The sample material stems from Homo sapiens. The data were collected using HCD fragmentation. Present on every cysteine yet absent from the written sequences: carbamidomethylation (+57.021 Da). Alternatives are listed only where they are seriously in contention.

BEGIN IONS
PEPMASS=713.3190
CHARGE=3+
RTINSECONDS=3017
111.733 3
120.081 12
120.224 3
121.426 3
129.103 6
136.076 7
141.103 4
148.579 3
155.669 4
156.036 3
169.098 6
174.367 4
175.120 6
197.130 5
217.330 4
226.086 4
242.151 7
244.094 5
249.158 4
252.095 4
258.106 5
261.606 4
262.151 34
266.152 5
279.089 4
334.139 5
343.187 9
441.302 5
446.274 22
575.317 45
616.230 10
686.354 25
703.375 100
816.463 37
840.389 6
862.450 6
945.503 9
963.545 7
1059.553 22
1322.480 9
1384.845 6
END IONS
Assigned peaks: 703.375 -> y6, 575.317 -> y5, 816.463 -> y7, 262.151 -> y2, 686.354 -> y6-NH3, 446.274 -> y4, 1059.553 -> y9, 616.230 -> b5-NH3, 1322.480 -> b11, 343.187 -> y6-H2O 2+, 945.503 -> y8, 242.151 -> b2, 175.120 -> y1, 244.094 -> int. NE
Possible peptides:
1. QLEDM(ox)MEDANEIQEALSR: 95%
2. QLEDMM(ox)EDANEIQEALSR: 5%
Localization is not certain.
PTMs: oxidation on M5; Formula: C85H140N24O36S2; Monoisotopic mass: 2136.9303 Da; Bond coverage: 9 of 17; Protein's organism: Homo sapiens; Precursor neutral mass: 2136.935 Da